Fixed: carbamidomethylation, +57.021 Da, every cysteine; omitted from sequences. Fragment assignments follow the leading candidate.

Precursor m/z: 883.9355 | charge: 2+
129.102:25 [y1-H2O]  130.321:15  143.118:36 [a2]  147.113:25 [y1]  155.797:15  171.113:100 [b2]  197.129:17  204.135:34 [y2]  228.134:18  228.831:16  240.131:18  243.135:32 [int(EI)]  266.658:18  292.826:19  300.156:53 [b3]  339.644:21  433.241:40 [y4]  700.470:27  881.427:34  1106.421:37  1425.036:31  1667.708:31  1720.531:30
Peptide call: AVEIEASWGDYITQGK
Confidence: high
Formula: C79H119N19O27
Error: +2.4 ppm
Cleavages seen: 5 of 15
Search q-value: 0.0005
From protein: Ribonucleoside-diphosphate reductase subunit beta (nrdB, Q9ZKC3)
Location: 256-271
Organism: Helicobacter pylori
Precursor neutral mass: 1765.856 Da
Order not shown by the fragments: A1-V2, I4-I12, T13-Q14

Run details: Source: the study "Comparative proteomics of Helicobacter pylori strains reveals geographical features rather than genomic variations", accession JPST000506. Cleavage enzyme: trypsin.